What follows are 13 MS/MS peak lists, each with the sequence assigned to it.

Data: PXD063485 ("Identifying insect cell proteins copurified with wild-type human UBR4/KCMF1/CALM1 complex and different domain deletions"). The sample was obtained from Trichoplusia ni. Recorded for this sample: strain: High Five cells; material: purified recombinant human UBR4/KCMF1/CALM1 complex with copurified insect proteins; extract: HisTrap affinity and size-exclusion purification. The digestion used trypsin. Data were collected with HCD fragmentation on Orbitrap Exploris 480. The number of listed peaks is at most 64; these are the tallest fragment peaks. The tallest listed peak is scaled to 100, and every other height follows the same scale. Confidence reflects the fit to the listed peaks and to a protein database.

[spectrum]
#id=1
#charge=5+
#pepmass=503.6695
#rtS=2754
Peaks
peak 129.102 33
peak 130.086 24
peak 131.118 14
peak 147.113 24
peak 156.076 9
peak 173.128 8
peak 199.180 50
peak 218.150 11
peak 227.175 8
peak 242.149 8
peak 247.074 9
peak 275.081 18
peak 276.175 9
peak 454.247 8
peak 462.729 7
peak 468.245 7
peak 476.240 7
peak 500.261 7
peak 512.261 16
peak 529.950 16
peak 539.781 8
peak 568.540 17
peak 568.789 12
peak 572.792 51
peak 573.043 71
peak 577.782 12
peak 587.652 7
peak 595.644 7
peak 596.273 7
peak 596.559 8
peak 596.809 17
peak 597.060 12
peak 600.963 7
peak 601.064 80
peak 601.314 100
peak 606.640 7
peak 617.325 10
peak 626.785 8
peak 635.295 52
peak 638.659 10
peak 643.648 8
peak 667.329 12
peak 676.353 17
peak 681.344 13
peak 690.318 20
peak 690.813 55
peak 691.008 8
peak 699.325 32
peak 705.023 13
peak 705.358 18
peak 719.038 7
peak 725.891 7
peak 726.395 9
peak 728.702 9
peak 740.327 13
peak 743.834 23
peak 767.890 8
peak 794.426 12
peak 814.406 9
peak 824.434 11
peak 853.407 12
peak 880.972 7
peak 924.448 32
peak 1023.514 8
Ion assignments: 129.102: y1-H2O, 130.086: y1-NH3, 147.113: y1, 199.180: a2, 218.150: y2, 227.175: b2, 500.261: precursor-NH3(5+), 529.950: y14(3+), 587.652: b15(3+), 606.640: y16(3+), 617.325: y6, 676.353: y12(2+), 719.038: b18(3+), 725.891: y13(2+), 726.395: y13(2+)+i, 794.426: y14(2+), 880.972: b15(2+)
Matches: {"LLERANTEHVQRAIEHEQAAAK": 0.90}
PTMs: none
Theoretical neutral mass: 2513.3099 Da
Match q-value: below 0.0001
Protein's organism: Trichoplusia ni

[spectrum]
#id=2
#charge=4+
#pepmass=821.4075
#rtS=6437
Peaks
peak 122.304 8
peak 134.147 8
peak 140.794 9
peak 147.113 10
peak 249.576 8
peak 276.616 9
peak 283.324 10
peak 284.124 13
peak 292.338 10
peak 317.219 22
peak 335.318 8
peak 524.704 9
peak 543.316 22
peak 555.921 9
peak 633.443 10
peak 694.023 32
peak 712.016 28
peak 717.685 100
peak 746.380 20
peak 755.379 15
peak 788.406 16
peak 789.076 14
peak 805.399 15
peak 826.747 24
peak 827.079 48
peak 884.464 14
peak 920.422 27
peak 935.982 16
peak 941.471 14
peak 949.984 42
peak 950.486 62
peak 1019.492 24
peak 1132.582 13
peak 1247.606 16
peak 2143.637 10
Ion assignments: 147.113: y1, 284.124: int(PEG), 317.219: y3, 543.316: y5, 717.685: b18(3+), 755.379: b19(3+), 788.406: b20(3+), 805.399: y7, 826.747: b21(3+), 827.079: b21(3+)+i, 884.464: b15(2+), 920.422: y8, 941.471: b16-NH3(2+), 949.984: b16(2+), 950.486: b16(2+)+i, 1019.492: y9, 1132.582: y10, 1247.606: y11
Matches: {"QRVESHFDLELRASVMHDIVDMMPEGIK": 0.90}
PTMs: none
Theoretical neutral mass: 3281.5995 Da
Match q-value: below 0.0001
Protein's organism: Trichoplusia ni

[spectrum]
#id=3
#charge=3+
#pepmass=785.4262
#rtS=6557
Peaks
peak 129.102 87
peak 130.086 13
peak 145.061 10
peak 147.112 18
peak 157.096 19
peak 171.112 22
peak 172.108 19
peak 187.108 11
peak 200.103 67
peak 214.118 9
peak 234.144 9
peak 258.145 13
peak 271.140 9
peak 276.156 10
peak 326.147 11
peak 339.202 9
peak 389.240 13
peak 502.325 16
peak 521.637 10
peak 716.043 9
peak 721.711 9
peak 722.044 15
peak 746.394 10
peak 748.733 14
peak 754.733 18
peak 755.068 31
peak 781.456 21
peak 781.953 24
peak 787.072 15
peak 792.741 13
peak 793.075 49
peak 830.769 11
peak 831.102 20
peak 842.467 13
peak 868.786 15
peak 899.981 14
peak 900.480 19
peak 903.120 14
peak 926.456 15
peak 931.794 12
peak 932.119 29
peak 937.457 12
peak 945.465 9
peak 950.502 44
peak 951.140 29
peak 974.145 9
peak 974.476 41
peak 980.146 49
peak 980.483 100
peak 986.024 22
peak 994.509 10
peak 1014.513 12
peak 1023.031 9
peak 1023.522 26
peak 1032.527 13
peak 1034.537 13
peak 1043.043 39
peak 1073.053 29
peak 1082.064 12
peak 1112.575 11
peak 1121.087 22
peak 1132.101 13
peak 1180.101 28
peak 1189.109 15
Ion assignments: 129.102: y1-H2O, 130.086: y1-NH3, 147.112: y1, 171.112: b2, 258.145: y2-H2O, 271.140: int(GVN), 276.156: y2, 389.240: y3, 502.325: y4, 746.394: y6, 842.467: y14(2+), 899.981: y15(2+), 900.480: y15(2+)+i, 950.502: y16(2+), 986.024: y17(2+), 994.509: b10-NH3, 1034.537: y18-NH3(2+), 1043.043: y18(2+), 1112.575: y20-NH3(2+), 1121.087: y20(2+)
Matches: {"LGVNATDILNRDVNIEDLLEK": 0.99}
PTMs: none
Theoretical neutral mass: 2353.2489 Da
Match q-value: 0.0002
Protein's organism: Trichoplusia ni

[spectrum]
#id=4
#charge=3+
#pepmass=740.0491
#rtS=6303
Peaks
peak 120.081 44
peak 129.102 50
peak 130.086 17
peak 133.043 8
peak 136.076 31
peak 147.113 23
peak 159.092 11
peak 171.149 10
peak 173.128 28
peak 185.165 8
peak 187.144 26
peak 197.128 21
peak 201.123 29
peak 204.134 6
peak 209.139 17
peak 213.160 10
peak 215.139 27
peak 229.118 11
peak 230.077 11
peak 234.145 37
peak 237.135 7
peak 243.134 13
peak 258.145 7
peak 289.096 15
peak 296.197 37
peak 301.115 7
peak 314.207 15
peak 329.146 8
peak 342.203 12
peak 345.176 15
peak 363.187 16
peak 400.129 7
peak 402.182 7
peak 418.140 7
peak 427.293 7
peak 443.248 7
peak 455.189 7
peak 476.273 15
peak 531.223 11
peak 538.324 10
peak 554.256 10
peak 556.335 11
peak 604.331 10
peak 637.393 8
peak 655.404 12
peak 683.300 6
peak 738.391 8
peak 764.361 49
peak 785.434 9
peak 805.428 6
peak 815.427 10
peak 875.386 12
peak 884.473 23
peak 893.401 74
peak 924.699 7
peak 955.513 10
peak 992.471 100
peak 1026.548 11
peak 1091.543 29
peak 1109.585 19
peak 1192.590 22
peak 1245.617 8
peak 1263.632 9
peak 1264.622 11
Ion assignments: 129.102: y1-H2O, 130.086: y1-NH3, 133.043: C(cam) immonium, 147.113: y1, 173.128: int(TV-CO), 185.165: int(VL-CO), 187.144: a2, 197.128: b2-H2O, 201.123: int(TV), 213.160: int(VL), 215.139: b2, 229.118: int(EV), 230.077: int(ND), 234.145: y2, 243.134: int(LE), 289.096: int(C(+57.02)Q), 296.197: b3-H2O, 301.115: int(NDA), 314.207: b3, 329.146: int(VND), 342.203: int(VLE), 345.176: y3-H2O, 363.187: y3, 400.129: int(EC(+57.02)Q-H2O), 402.182: int(C(+57.02)QL), 418.140: int(EC(+57.02)Q), 427.293: b4, 443.248: int(TVLE), 476.273: y4, 531.223: int(EC(+57.02)QL), 538.324: b5-H2O, 556.335: b5, 604.331: y5, 637.393: b6-H2O, 655.404: b6, 764.361: y6, 875.386: y7-H2O, 884.473: b8, 893.401: y7, 955.513: b9, 992.471: y8, 1026.548: b10, 1091.543: y9, 1109.585: b11-H2O, 1192.590: y10, 1245.617: y11-H2O, 1263.632: y11
Matches: {"LTVLEVNDAATVVEC(+57.02)QLESK": 0.99}
PTMs: carbamidomethylation on C15
Theoretical neutral mass: 2217.1199 Da
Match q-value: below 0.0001
Protein's organism: Trichoplusia ni

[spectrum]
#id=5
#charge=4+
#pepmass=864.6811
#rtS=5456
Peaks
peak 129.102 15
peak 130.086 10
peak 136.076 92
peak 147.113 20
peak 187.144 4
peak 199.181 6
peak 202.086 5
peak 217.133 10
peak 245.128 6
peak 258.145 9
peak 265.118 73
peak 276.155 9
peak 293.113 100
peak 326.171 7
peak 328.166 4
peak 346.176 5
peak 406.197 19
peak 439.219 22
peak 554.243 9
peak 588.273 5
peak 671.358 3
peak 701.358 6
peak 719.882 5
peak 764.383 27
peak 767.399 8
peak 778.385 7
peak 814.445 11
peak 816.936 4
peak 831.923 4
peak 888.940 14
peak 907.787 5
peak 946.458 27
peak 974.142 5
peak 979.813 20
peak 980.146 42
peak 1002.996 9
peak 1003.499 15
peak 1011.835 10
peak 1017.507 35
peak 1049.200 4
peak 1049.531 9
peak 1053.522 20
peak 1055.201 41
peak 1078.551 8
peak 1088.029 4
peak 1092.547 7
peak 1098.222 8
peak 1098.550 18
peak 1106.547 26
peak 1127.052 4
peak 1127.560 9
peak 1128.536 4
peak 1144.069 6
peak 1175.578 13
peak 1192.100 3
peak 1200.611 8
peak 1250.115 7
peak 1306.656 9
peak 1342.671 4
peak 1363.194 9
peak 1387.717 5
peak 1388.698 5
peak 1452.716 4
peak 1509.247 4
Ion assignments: 129.102: y1-H2O, 130.086: y1-NH3, 136.076: Y immonium, 147.113: y1, 217.133: int(PF-CO), 245.128: int(PF), 258.145: y2-H2O, 265.118: a2, 276.155: y2, 293.113: b2, 326.171: int(PLD), 328.166: int(PFT-H2O), 346.176: int(PFT), 406.197: b3, 439.219: y3, 554.243: y4, 764.383: y6, 767.399: y13(2+), 831.923: y14(2+), 888.940: y15(2+), 907.787: y23(3+), 946.458: y16(2+), 979.813: y25(3+), 980.146: y25(3+)+i, 1002.996: y17(2+), 1003.499: y17(2+)+i, 1017.507: y26(3+), 1053.522: y18(2+), 1055.201: y27(3+), 1078.551: a9, 1088.029: b19-NH3(2+), 1098.222: y28(3+), 1098.550: y28(3+)+i, 1106.547: b9, 1127.052: y19(2+), 1127.560: y19(2+)+i, 1175.578: y20(2+), 1509.247: b26(2+)
Matches: {"YEILTDRSQPFTIDNEGVIRNTEPLDYEK": 0.99}
PTMs: none
Theoretical neutral mass: 3454.6892 Da
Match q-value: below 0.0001
Protein's organism: Trichoplusia ni

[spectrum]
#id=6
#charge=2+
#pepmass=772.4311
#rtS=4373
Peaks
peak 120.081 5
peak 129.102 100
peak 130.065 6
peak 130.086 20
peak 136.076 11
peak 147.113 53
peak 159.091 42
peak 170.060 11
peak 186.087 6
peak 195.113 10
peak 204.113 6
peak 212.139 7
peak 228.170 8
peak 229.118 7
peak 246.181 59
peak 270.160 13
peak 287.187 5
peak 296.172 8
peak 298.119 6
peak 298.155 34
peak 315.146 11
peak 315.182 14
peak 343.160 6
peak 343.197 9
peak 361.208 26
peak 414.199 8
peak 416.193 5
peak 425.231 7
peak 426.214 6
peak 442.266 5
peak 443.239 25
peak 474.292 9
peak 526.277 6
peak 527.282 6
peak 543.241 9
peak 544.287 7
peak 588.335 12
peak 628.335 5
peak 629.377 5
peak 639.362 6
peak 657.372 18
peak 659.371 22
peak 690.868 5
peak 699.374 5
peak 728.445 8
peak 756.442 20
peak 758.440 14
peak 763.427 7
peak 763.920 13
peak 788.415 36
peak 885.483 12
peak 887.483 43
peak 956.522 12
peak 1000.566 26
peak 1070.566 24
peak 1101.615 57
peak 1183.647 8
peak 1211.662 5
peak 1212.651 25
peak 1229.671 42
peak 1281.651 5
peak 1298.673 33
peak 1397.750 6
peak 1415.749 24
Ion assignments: 129.102: y1-H2O, 130.086: y1-NH3, 147.113: y1, 159.091: W immonium, 186.087: int(AN), 228.170: y2-H2O, 229.118: int(VE), 246.181: y2, 287.187: a2, 298.155: b2-NH3, 315.146: int(WQ), 315.182: b2, 343.160: int(NID), 343.197: y3-H2O, 361.208: y3, 414.199: int(VEAN), 416.193: int(WQT), 425.231: b3-H2O, 426.214: b3-NH3, 442.266: int(QTLV), 443.239: b3, 474.292: y4, 526.277: b4-H2O, 544.287: b4, 588.335: y5, 629.377: a5, 639.362: b5-H2O, 657.372: b5, 659.371: y6, 690.868: b12-NH3(2+), 699.374: b12(2+), 728.445: a6, 756.442: b6, 763.427: precursor-H2O(2+), 763.920: precursor-NH3(2+), 788.415: y7, 885.483: b7, 887.483: y8, 956.522: b8, 1000.566: y9, 1070.566: b9, 1101.615: y10, 1183.647: b10, 1211.662: y11-H2O, 1212.651: y11-NH3, 1229.671: y11, 1281.651: b11-NH3, 1298.673: b11, 1397.750: b12, 1415.749: y12
Matches: {"KWQTLVEANIDVK": 0.99}
PTMs: none
Theoretical neutral mass: 1542.8406 Da
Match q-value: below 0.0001
Protein's organism: Trichoplusia ni

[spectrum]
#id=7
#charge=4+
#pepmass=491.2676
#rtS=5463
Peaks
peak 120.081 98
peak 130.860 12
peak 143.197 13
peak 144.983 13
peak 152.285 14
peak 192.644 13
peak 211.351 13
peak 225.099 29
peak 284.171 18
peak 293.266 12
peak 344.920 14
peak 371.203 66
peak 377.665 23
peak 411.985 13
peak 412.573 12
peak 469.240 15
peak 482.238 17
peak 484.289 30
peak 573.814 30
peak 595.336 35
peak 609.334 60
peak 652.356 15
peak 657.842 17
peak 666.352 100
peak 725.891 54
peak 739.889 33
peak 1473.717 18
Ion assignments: 120.081: F immonium, 225.099: int(SH), 284.171: y2, 371.203: y3, 484.289: y4, 573.814: b9(2+), 609.334: b10(2+), 657.842: b11-NH3(2+), 666.352: b11(2+), 739.889: b12(2+)
Matches: {"VC(+57.02)RNIFRSLANFISHK": 0.90}
PTMs: carbamidomethylation on C2
Theoretical neutral mass: 1961.0418 Da
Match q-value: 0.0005
Protein's organism: Trichoplusia ni

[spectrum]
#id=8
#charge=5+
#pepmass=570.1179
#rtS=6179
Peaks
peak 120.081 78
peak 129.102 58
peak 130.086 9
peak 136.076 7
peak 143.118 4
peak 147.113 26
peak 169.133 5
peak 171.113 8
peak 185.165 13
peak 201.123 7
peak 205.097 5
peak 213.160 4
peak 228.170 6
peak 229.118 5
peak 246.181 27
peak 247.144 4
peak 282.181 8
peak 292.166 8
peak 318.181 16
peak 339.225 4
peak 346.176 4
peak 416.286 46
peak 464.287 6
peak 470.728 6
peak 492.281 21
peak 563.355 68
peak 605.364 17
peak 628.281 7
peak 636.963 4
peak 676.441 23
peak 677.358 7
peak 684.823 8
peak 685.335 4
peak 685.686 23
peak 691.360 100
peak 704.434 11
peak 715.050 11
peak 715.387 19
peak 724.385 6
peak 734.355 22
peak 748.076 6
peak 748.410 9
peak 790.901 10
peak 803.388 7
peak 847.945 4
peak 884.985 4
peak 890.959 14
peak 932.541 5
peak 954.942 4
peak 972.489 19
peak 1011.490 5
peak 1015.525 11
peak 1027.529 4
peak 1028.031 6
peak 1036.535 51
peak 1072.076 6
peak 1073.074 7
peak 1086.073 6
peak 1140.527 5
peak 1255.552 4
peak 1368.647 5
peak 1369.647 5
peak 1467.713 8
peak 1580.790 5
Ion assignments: 120.081: F immonium, 129.102: y1-H2O, 130.086: y1-NH3, 136.076: Y immonium, 143.118: int(GI-CO), 147.113: y1, 171.113: int(GI), 185.165: int(IV-CO), 201.123: int(SI), 205.097: int(FG), 213.160: int(IV), 228.170: y2-H2O, 229.118: int(LD), 246.181: y2, 282.181: y5(2+), 292.166: b2, 318.181: int(LFG), 416.286: y4, 464.287: a4, 492.281: b4, 563.355: y5, 605.364: b5, 676.441: y6, 677.358: y18(3+), 691.360: b18(3+), 704.434: b6, 715.050: y19(3+), 715.387: y19(3+)+i, 724.385: b19(3+), 748.076: y20(3+), 748.410: y20(3+)+i, 884.985: b15(2+), 932.541: b8, 1015.525: y18(2+), 1027.529: b18-H2O(2+), 1028.031: b18-NH3(2+), 1036.535: b18(2+), 1072.076: y19(2+), 1086.073: b19(2+)
Matches: {"KYSIIVLDEAHERTISTDVLFGIVK": 0.99}
PTMs: none
Theoretical neutral mass: 2845.5589 Da
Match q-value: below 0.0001
Protein's organism: Trichoplusia ni

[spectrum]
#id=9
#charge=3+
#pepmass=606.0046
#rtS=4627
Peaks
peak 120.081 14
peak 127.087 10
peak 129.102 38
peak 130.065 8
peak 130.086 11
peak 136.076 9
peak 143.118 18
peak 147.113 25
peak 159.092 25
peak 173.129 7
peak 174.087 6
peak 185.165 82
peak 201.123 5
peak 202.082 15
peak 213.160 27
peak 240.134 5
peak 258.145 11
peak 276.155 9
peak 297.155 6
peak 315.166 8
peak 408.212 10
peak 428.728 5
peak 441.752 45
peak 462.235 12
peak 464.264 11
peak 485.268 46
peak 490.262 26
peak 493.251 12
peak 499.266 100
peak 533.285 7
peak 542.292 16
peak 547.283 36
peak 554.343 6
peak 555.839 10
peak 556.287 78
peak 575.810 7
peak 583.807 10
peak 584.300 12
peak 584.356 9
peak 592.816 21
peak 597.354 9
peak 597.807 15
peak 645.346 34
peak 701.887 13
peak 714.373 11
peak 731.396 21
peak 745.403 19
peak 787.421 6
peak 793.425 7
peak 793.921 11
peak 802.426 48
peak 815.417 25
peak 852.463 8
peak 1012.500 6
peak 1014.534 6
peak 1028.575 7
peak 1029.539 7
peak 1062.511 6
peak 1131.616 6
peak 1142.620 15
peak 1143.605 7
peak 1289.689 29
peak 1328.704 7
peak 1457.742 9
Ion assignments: 129.102: y1-H2O, 130.086: y1-NH3, 147.113: y1, 159.092: W immonium, 185.165: a2, 213.160: b2, 258.145: y2-H2O, 276.155: y2, 315.166: y5-NH3(2+), 462.235: y3, 645.346: y11(2+), 701.887: y12(2+), 745.403: y13(2+), 793.425: y14-H2O(2+), 793.921: y14-H2O(2+)+i, 802.426: y14(2+), 1131.616: y9, 1289.689: y11
Matches: {"LVNSISATERVALWEK": 0.99}
PTMs: none
Theoretical neutral mass: 1814.9890 Da
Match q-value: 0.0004
Protein's organism: Trichoplusia ni

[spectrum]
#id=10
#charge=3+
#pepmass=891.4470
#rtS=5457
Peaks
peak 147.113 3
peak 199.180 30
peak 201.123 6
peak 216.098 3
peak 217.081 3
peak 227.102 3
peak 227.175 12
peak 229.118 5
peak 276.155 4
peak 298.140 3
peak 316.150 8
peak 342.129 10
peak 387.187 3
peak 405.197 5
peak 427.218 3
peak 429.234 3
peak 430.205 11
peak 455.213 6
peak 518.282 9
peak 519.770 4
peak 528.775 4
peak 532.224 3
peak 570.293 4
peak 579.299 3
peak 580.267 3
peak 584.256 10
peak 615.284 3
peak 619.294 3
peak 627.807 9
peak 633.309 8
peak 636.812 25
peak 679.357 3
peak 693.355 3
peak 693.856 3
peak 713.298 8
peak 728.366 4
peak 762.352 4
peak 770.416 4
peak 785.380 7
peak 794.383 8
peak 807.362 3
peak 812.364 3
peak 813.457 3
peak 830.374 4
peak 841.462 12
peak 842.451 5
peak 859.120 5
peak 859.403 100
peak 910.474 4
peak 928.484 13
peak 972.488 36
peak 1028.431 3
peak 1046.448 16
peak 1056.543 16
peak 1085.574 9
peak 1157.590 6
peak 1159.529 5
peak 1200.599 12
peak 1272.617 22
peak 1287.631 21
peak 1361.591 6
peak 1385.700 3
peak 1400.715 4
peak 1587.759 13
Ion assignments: 147.113: y1, 199.180: a2, 201.123: int(LS), 216.098: int(SQ), 217.081: int(TD), 227.102: int(PE), 227.175: b2, 229.118: int(DL), 276.155: y2, 298.140: int(DLS-H2O), 316.150: int(DLS), 342.129: int(PED), 387.187: y3-H2O, 405.197: y3, 429.234: int(LSDI), 430.205: y7(2+), 455.213: int(LPED), 518.282: y4, 519.770: b10-H2O(2+), 528.775: b10(2+), 570.293: b11-H2O(2+), 579.299: b11(2+), 584.256: int(PEDLE), 627.807: b12-H2O(2+), 633.309: y5, 636.812: b12(2+), 693.355: b13(2+), 693.856: b13(2+)+i, 713.298: int(PEDLEE), 762.352: y6, 770.416: b7, 785.380: b15-H2O(2+), 794.383: b15(2+), 859.403: y7, 910.474: b9-H2O, 928.484: b9, 972.488: y8, 1056.543: b10, 1085.574: y9, 1157.590: b11, 1200.599: y10, 1272.617: b12, 1287.631: y11, 1385.700: b13, 1400.715: y12, 1587.759: b15
Matches: {"LIGTRDNASQTDLSDILPEDLEEK": 0.99}
PTMs: none
Theoretical neutral mass: 2671.3188 Da
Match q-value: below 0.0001
Protein's organism: Trichoplusia ni

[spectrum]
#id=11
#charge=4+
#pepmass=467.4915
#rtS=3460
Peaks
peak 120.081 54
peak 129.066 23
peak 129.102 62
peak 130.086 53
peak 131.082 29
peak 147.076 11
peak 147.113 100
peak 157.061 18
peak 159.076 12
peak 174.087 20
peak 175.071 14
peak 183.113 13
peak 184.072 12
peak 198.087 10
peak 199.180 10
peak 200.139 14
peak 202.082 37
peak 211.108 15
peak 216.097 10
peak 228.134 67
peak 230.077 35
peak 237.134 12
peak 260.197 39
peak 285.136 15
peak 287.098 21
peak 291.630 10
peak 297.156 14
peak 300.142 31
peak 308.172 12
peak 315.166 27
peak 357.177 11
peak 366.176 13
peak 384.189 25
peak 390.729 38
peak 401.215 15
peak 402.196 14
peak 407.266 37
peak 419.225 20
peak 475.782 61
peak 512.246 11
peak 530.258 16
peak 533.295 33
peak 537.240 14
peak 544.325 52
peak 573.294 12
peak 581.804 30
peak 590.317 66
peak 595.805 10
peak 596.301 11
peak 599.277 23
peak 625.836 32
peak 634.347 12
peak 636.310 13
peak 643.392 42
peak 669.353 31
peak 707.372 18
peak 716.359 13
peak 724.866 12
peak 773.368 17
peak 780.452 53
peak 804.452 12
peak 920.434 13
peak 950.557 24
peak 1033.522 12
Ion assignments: 120.081: F immonium, 129.102: y1-H2O, 130.086: y1-NH3, 131.082: int(SA-CO), 147.076: int(SS-CO), 147.113: y1, 157.061: int(SS-H2O), 159.076: int(SA), 174.087: int(NS-CO), 175.071: int(SS), 184.072: int(NS-H2O), 198.087: int(SQ-H2O), 200.139: a2, 202.082: int(NS), 211.108: b2-NH3, 216.097: int(SQ), 228.134: b2, 230.077: int(ND), 237.134: int(HV), 260.197: y2, 285.136: int(HF), 287.098: int(NDG), 297.156: b3-H2O, 308.172: int(GLH), 315.166: b3, 384.189: b4-H2O, 390.729: y6(2+), 402.196: b4, 407.266: y3, 475.782: y8(2+), 512.246: b5-H2O, 530.258: b5, 533.295: y9(2+), 544.325: y4, 581.804: y10-NH3(2+), 590.317: y10(2+), 599.277: b6-H2O, 625.836: y11(2+), 643.392: y5, 669.353: y12(2+), 724.866: y13-NH3(2+), 780.452: y6, 950.557: y8
Matches: {"INSSQSANDGLHVHFLK": 0.99}
PTMs: none
Theoretical neutral mass: 1865.9384 Da
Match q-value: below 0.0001
Protein's organism: Trichoplusia ni

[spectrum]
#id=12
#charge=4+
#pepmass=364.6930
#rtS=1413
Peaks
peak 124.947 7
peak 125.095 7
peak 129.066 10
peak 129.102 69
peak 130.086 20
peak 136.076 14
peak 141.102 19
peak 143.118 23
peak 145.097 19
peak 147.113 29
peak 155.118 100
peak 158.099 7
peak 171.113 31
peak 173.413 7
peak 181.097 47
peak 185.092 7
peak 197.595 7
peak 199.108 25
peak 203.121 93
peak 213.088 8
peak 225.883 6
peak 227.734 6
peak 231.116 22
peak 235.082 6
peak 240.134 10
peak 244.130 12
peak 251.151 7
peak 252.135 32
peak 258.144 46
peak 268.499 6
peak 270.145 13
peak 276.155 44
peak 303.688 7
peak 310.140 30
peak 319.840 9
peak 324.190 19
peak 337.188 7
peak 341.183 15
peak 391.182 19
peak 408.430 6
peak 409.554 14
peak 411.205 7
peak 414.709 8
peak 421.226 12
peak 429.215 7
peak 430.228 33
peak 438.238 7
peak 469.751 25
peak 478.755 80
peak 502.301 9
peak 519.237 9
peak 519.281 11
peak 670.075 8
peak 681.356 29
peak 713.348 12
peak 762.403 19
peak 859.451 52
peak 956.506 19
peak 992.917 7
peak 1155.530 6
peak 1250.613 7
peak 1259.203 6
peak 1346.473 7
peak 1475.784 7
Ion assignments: 129.102: y1-H2O, 130.086: y1-NH3, 147.113: y1, 171.113: int(PT-CO), 181.097: int(PT-H2O), 185.092: int(PD-CO), 199.108: int(PT), 203.121: a2, 213.088: int(PD), 231.116: b2, 244.130: int(DK), 252.135: int(PTA-H2O), 258.144: y2-H2O, 270.145: int(PTA), 276.155: y2, 310.140: int(PPD), 324.190: y5(2+), 341.183: int(PDK), 391.182: y3, 411.205: b4-H2O, 421.226: y7-H2O(2+), 429.215: b4, 430.228: y7(2+), 438.238: int(PPDK), 469.751: y8-H2O(2+), 478.755: y8(2+), 519.281: y4, 681.356: int(PPDKKD), 713.348: int(PDKKDE), 762.403: y6, 859.451: y7, 956.506: y8
Matches: {"VMPTAPPDKKDEK": 0.99}
PTMs: none
Theoretical neutral mass: 1454.7439 Da
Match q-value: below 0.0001
Protein's organism: Trichoplusia ni

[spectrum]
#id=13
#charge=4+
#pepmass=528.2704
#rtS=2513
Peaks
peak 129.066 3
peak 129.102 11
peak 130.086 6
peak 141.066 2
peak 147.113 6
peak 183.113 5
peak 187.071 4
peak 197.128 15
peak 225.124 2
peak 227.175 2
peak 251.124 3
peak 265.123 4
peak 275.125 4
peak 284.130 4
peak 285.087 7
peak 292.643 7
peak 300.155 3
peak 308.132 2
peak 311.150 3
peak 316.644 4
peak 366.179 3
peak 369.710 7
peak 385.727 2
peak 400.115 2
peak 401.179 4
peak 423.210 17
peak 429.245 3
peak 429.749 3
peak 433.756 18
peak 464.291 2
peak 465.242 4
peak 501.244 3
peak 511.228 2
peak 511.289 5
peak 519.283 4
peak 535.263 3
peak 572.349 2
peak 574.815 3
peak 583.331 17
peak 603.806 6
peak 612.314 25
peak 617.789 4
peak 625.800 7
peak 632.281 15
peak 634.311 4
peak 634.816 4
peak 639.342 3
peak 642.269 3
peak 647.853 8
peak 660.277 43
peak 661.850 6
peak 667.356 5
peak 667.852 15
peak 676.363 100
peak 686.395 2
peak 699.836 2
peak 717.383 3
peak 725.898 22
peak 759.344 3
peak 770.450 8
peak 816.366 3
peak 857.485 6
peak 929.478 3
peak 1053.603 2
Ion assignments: 129.102: y1-H2O, 130.086: y1-NH3, 147.113: y1, 187.071: int(GE), 265.123: b4(2+), 300.155: int(GEL), 401.179: b3, 433.756: y7(2+), 511.228: b4-H2O, 574.815: y10-NH3(2+), 583.331: y10(2+), 632.281: a5, 639.342: y11-NH3(2+), 642.269: b5-H2O, 647.853: y11(2+), 660.277: b5, 667.356: y12-H2O(2+), 667.852: y12-NH3(2+), 676.363: y12(2+), 717.383: y13-NH3(2+), 725.898: y13(2+), 759.344: b6, 816.366: b7
Matches: {"ERDQMVGELADVRRHGNK": 0.90}
PTMs: none
Theoretical neutral mass: 2109.0498 Da
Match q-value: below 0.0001
Protein's organism: Trichoplusia ni